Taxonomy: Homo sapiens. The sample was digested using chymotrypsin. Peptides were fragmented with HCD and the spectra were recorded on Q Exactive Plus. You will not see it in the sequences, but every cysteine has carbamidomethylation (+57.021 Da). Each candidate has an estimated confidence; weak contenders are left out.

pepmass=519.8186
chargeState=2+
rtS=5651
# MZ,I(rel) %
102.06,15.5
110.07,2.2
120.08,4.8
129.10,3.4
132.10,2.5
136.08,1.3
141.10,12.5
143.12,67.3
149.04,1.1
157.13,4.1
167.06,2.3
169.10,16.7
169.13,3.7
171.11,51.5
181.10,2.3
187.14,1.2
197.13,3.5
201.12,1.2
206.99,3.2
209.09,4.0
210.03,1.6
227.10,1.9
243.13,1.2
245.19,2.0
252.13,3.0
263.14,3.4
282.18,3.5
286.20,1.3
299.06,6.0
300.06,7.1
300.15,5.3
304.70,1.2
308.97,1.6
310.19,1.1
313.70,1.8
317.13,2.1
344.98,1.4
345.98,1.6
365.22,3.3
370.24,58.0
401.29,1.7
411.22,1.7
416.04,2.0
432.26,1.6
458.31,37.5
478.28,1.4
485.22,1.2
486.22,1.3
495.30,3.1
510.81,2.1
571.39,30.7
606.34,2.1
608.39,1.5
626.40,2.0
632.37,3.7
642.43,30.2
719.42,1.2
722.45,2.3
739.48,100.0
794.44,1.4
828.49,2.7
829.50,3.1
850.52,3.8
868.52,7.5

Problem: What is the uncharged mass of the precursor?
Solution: Take the m/z, subtract 1.00728, multiply what remains by 2, and you get 1037.623 Da.

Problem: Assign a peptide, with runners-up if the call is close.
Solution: GLEPALGRLL, 99%

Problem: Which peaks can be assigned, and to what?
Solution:
132.10	y1
245.19	y2
401.29	y3
458.31	y4
571.39	y5
286.20	y5^2
642.43	y6
739.48	y7
370.24	y7^2
868.52	y8
171.11	b2
300.15	b3
722.45	y7-NH3
850.52	y8-H2O
143.12	a2
510.81	p-H2O^2
141.10	internal-PA-CO
169.10	internal-PA
209.09	internal-EP-H2O
227.10	internal-EP
243.13	internal-LE
282.18	internal-PAL
411.22	internal-LEPA
495.30	internal-PALGR
608.39	internal-PALGRL
102.06	imm(E)

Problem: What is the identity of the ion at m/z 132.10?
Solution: You are looking at y1 at m/z 132.10, which corresponds to the last residue (L), charge 1+.

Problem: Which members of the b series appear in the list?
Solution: b2 and b3.